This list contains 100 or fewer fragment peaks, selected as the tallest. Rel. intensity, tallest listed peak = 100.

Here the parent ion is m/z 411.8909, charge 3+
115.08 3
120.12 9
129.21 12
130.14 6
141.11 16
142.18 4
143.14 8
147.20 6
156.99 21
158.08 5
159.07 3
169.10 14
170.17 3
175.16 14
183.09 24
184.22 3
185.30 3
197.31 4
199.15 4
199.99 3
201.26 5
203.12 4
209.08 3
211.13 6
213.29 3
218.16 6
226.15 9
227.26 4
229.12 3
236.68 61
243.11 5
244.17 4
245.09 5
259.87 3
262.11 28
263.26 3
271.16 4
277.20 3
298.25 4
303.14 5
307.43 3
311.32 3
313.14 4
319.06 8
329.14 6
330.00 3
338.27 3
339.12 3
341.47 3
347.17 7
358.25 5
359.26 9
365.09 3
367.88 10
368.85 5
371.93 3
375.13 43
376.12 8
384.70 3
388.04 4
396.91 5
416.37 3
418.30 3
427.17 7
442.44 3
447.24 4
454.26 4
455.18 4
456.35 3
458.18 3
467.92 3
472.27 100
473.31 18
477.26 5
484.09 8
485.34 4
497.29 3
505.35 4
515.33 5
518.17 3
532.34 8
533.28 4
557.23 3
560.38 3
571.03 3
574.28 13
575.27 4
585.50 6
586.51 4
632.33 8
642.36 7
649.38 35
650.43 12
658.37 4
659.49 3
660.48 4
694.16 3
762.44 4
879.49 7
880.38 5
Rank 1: SDNKFGIPISR (99%)
Modifications: none; Precursor error: -0.4 ppm; Bond coverage: 7 of 10; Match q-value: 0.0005; Neutral mass: 1232.651 Da; Order not fixed by the main ion series: S1-D2, N3-F5
Annotated peaks:
- 120.12: immonium F
- 156.99: y1-H2O
- 175.16: y1
- 203.12: b2
- 236.68: y4++
- 262.11: y2
- 375.13: y3
- 376.12: y3 isotope
- 472.27: y4
- 473.31: y4 isotope
- 574.28: y10++ or b5-H2O
- 642.36: y6
- 649.38: b6
- 650.43: b6 isotope
- 762.44: b7

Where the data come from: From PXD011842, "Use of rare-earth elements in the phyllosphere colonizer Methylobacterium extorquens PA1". The sample was taken from Methylorubrum extorquens PA1. Sample details: strain: PA1; material: bacterial cells. The digest was prepared with trypsin. Acquisition details: instrument Orbitrap Fusion, fragmentation HCD. The fragment scans are low resolution (about ±0.5 m/z).